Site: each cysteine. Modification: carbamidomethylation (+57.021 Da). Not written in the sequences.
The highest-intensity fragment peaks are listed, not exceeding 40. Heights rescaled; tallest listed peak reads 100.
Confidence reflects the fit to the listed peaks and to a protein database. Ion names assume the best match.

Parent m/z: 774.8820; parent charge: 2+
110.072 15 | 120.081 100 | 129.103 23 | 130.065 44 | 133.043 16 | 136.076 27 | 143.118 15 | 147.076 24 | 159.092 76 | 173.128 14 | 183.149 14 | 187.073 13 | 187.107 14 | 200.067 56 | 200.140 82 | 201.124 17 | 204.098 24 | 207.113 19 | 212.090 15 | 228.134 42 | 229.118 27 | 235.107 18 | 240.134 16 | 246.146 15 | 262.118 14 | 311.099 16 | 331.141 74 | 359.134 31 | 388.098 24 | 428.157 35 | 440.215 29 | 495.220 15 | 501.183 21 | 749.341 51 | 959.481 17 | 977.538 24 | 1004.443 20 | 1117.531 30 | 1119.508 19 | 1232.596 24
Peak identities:
147.076 y1 +Q
204.098 y2 +G
749.341 b6
959.481 b8 +PL
1119.508 b9 +C
1232.596 b10 +L
187.073 y2-NH3
120.081 Imm-F
133.043 Imm-C(cam)
Possible sequences: {"RLCFGDPLCLIGQ": "90%"}
PTMs: only the fixed ones
Mass error: -6.1 ppm
Share of listed intensity explained: 25%
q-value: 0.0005
Source protein: Serine protease inhibitor A3G (Serpina3g, Q5I2A0)

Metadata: The sample was sourced from Mus musculus. Sample details: strain: NOD; material: pancreatic islets. The proteins were cleaved with trypsin. The instrument used was timsTOF. The software merged each recognised isotope cluster into one peak at charge 1.